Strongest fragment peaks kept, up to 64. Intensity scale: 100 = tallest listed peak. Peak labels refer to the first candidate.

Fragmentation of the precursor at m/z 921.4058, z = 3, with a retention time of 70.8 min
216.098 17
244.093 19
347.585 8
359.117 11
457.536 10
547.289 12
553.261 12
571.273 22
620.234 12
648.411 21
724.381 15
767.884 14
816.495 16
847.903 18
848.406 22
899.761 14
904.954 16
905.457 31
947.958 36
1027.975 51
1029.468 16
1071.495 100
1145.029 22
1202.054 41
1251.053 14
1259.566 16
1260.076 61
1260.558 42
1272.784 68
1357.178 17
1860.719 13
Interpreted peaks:
1071.50: y17^2+
1260.08: y20^2+ M+1
1027.98: y16^2+
1202.05: y19^2+
947.96: y15^2+
848.41: y13^2+ M+1
1145.03: y18^2+
244.09: b2
847.90: y13^2+
216.10: a2
1259.57: y20^2+
724.38: y11^2+
767.88: y12^2+
1251.05: y20-NH3^2+
620.23: b5
359.12: b3
Peptide call: NEDNFSC[Carbamidomethyl]SLC[Carbamidomethyl]SYTFAYRTQLER with an M+1 precursor (good, 90%)
Modifications: carbamidomethylation on C7 and carbamidomethylation on C10
Organism: Homo sapiens
Observed mass: 2761.196 Da (M+1 peak)
Stretches of unproven order: N1-E2, S8-L9, Y12-R22

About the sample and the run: Organism of origin: Homo sapiens. Recorded for this sample: strain: U2OS; treatment: hydroxyurea; time: 2 h; extract: His10-SUMO-2 conjugate purification (denaturing). enzyme=trypsin. Fragmentation method: HCD.